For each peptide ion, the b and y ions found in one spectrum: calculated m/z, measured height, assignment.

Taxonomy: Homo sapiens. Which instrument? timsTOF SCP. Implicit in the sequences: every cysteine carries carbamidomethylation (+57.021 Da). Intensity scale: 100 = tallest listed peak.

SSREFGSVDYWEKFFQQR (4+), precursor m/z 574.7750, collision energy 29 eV
303.178 67 y2
427.238 100 y6^2
431.236 56 y3
460.215 51 b4
483.220 83 b9^2
578.305 38 y4
607.283 59 b5
664.305 50 b6
666.330 40 y9^2
723.844 60 y10^2
725.373 60 y5
751.337 53 b7
773.378 62 y11^2
853.468 29 y6

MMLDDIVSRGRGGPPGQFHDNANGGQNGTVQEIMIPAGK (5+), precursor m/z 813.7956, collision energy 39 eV
263.088 89 b2
275.171 52 y3
365.220 62 y7^2
372.224 100 y4
485.308 54 y5
616.349 50 y6
666.332 56 b12^2
719.310 10 b6
729.433 58 y7
743.390 24 y14^2
791.895 75 b15^2
858.475 92 y8
986.534 49 y9
1026.499 55 b19^2
1061.512 41 b9
1149.550 58 y22^2
1213.579 26 y23^2
1411.646 38 b27^2

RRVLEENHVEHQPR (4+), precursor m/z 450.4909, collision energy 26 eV
272.172 39 y2
327.706 100 b5^2
383.204 66 y6^2
392.227 62 b6^2
449.249 70 b7^2
517.778 69 b8^2
525.362 84 b4
537.289 43 y4
631.834 80 b10^2
666.332 22 y5

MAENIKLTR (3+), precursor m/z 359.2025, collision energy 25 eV
276.167 52 y2
332.127 84 b3
389.251 100 y3
437.261 54 y7^2
517.346 66 y4
744.473 43 y6

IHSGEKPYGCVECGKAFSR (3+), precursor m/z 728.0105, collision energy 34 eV
251.150 100 b2
338.182 47 b3
409.219 56 y3
413.205 55 y7^2
480.257 57 y4
524.246 58 b5
608.352 22 y5
614.793 96 b11^2
652.341 22 b6
665.373 20 y6
749.394 70 b7
765.845 51 y13^2
825.404 70 y7
829.893 23 y14^2
922.925 42 y16^2
954.446 38 y8
966.441 66 y17^2
1053.515 75 y9

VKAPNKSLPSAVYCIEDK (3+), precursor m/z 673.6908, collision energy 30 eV
228.171 43 b2
262.140 33 y2
299.208 49 b3
363.219 38 b7^2
391.182 15 y3
396.261 6 b4
414.184 4 y6^2
419.761 27 b8^2
463.718 43 y7^2
468.287 35 b9^2
504.266 15 y4
511.803 10 b10^2
547.322 38 b11^2
591.279 100 y10^2
596.856 25 b12^2
638.398 13 b6
664.297 22 y5
678.388 14 b13^2
725.430 17 b7
758.403 24 b14^2
827.360 13 y6
838.515 19 b8
860.932 31 y15^2
896.451 26 y16^2
926.429 21 y7
1084.498 14 y9
1181.551 14 y10
1192.705 4 b12
1294.635 7 y11

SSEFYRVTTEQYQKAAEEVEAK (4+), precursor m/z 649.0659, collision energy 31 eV
304.114 40 b3
347.193 100 y3
446.261 52 y4
451.182 30 b4
487.761 42 y9^2
551.791 33 y10^2
633.322 40 y11^2
697.352 55 y12^2
704.346 47 y6
761.873 43 y13^2
775.383 8 y7
846.420 9 y8
862.921 65 y15^2
869.415 42 b7
974.515 26 y9

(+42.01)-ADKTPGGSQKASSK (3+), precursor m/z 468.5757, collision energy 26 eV
321.177 59 y3
357.177 100 b3
392.214 47 y4
425.225 60 y9^2
458.225 60 b4
473.751 77 y10^2
520.309 46 y5
524.275 52 y11^2
645.836 55 y13^2
648.367 37 y6
792.421 51 y8
946.495 52 y10

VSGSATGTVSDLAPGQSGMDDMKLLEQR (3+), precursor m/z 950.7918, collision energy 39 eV
303.178 66 y2
331.161 49 b4
402.198 21 b5
432.220 41 y3
503.246 23 b6
545.304 94 y4
560.267 54 b7
574.292 69 y9^2
658.388 40 y5
661.315 45 b8
760.384 38 b9
786.483 68 y6
847.416 74 b10
852.906 100 y15^2
888.424 69 y16^2
962.443 39 b11
1032.551 19 y8
1146.564 20 b13
1147.578 53 y9

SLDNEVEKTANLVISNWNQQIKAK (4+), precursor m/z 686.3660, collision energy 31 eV
316.150 70 b3
346.245 95 y3
508.288 99 y8^2
544.267 69 b10^2
559.236 24 b5
587.388 22 y5
658.304 10 b6
665.367 77 y11^2
714.902 12 y12^2
715.446 76 y6
763.907 40 b14^2
771.444 40 y13^2
829.489 29 y7
914.507 100 y16^2
1129.611 25 y9

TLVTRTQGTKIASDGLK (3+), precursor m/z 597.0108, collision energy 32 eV
317.218 66 y3
352.203 15 y7^2
519.277 37 y5
543.817 54 b10^2
559.314 51 y11^2
590.314 42 y6
703.398 16 y7
738.412 58 y14^2
765.418 33 b15^2
787.947 100 y15^2
800.462 7 b7
831.493 31 y8
857.484 16 b8
958.532 28 b9
989.563 12 y10